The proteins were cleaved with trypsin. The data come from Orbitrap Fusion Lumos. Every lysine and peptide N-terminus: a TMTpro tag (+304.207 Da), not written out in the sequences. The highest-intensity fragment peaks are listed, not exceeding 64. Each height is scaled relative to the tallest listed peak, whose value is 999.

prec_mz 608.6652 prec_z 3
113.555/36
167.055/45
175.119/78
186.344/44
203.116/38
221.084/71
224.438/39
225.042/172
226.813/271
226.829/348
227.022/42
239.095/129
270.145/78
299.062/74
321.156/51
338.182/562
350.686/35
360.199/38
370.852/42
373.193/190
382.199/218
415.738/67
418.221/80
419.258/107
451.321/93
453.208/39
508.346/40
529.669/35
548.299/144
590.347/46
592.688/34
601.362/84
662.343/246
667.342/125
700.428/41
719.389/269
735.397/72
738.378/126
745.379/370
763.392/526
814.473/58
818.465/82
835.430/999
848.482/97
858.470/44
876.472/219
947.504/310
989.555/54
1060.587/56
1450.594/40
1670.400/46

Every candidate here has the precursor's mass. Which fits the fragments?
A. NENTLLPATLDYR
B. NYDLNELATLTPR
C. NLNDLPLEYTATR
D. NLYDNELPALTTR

Choice A, NENTLLPATLDYR.

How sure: very high, 99%
Ions assigned: 175.119: y1+; 338.182: y2+; 453.208: y3+; 667.342: y5+; 738.378: y6+; 835.430: y7+; 418.221: y7++; 419.258: b1+; 548.299: b2+; 662.343: b3+; 763.392: b4+; 876.472: b5+; 989.555: b6+; 321.156: y2-NH3+; 745.379: b4-H2O+; 858.470: b5-H2O+; 735.397: a4+; 848.482: a5+; 270.145: internal PAT